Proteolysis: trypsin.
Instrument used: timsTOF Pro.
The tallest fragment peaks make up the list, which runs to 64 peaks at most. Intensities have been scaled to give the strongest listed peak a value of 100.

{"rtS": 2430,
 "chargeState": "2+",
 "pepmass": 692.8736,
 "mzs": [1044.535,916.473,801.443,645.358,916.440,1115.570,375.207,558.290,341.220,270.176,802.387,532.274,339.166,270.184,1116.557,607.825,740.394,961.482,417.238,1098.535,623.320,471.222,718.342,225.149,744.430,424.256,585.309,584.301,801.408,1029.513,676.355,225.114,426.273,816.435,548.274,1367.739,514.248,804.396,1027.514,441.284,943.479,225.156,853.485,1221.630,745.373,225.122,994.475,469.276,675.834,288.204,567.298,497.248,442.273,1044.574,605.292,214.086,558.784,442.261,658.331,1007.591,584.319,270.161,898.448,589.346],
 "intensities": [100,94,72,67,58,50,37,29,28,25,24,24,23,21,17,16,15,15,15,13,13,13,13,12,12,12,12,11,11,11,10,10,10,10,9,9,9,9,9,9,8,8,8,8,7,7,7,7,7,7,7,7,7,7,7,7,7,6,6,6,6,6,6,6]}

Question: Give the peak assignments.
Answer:
mz,ion
288.204,y2 +LR
532.274,y4 +DE
645.358,y5 +L
744.430,y6 +V
801.443,y7 +G
916.473,y8 +D
1044.535,y9 +Q
1115.570,y10 +A
558.290,y10^2
607.825,y11^2 +V
270.184,b3 +GLV
341.220,b4 +A
469.276,b5 +Q
584.301,b6 +D
740.394,b8 +GV
853.485,b9 +L
1027.514,y9-NH3
1098.535,y10-NH3
623.320,b7-H2O
441.284,a5

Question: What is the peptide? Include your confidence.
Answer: GLVAQDGVLDELR
Match probability: 99%

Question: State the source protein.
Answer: GumN superfamily protein (CCNA_00733, A0A0H3C5F2), residues 289 to 301.

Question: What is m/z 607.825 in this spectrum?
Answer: The peak at m/z 607.825 comes from y11^2, that is, the last 11 residues (VAQDGVLDELR), charge 2+.